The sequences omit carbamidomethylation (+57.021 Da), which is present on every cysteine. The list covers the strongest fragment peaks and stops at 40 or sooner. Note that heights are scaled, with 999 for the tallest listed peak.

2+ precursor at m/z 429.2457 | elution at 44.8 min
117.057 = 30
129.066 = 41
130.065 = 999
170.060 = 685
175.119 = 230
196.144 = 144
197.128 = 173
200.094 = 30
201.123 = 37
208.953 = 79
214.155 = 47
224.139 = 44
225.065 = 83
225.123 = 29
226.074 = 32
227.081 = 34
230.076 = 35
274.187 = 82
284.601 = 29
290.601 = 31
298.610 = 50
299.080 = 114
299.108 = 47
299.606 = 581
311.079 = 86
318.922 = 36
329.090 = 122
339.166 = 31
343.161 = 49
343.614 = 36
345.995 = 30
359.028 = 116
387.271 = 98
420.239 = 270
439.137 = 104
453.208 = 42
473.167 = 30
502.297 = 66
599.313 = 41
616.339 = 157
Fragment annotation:
y1: 175.119
a2: 214.155
b2-H2O: 224.139
b2-NH3: 225.123
y2: 274.187
b3-NH3: 339.166
LND internal: 343.161
y3: 387.271
precursor-H2O++: 420.239
b4-H2O: 453.208
y4: 502.297
y5-NH3: 599.313
y5: 616.339
Proposed sequence: QLNDLVR
How sure: 0.99
Other contenders: n/a
Modifications: none; Molecular formula: C36H64N12O12; Matched intensity: 24%; Cleavages seen: 5 of 6; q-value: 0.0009; Neutral mass: 856.477 Da; Residues whose order the peaks leave open: Q1-L2

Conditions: This sample is of Brugia malayi origin. Digestion protease: trypsin. MS/MS on Q Exactive, fragmentation by HCD.